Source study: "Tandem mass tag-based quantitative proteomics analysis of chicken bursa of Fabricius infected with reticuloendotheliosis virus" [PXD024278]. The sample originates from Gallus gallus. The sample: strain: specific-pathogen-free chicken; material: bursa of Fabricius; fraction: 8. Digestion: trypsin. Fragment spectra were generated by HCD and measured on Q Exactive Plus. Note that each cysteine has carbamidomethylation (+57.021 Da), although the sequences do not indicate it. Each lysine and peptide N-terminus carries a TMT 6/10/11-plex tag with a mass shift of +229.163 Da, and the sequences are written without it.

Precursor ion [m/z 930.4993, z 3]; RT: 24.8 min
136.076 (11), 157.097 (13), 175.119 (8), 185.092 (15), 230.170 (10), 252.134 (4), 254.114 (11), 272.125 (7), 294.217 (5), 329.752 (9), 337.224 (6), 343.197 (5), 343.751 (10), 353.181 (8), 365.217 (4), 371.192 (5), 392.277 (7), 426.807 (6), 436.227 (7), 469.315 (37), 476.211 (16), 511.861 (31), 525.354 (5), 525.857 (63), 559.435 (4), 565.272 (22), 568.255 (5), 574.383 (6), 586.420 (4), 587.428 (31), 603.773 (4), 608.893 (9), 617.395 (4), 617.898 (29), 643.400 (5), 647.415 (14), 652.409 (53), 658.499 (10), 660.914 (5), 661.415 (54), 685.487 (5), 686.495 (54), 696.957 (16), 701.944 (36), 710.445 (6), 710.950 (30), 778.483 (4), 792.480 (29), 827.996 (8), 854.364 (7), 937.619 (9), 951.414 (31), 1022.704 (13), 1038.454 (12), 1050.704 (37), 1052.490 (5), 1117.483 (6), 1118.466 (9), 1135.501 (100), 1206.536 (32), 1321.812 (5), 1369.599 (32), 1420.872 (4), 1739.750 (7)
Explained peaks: 136.076 imm(Y); 157.097 internal PS-CO; 175.119 y1; 185.092 internal PS; 230.170 cleaved tag; 252.134 internal PPG; 254.114 internal PSS-H2O; 272.125 internal PSS; 294.217 b1(2+); 343.751 b2(2+); 353.181 internal APSP; 365.217 internal PPGL; 371.192 internal PSSV; 392.277 b3(2+); 436.227 y3; 469.315 b5(2+); 476.211 y8(2+); 525.857 b6(2+); 559.435 a1; 565.272 y4; 568.255 y10(2+); 574.383 b7(2+); 587.428 b1; 603.773 y11(2+); 608.893 b8-H2O(2+); 617.898 b8(2+); 652.409 b9-H2O(2+); 658.499 a2; 661.415 b9(2+); 686.495 b2; 701.944 b10-H2O(2+); 710.950 b10(2+); 792.480 b11(2+); 827.996 b12(2+); 854.364 y7; 937.619 b5; 951.414 y8; 1038.454 y9; 1050.704 b6; 1117.483 y10-H2O; 1118.466 y10-NH3; 1135.501 y10; 1206.536 y11; 1321.812 b9; 1369.599 y12
Top hit: KVPPGLPSSVYAPSPSSDEFNR
Confidence in the match: 99%
Modifications: only the fixed ones
Calculated mass: 2788.4801 Da
Error: -1.5 ppm
Explained intensity: 85%
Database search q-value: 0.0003
Protein match: Transcription factor 12 (TCF12, A0A8V0ZTR8)
Protein's organism: Gallus gallus
Neutral mass: 2788.476 Da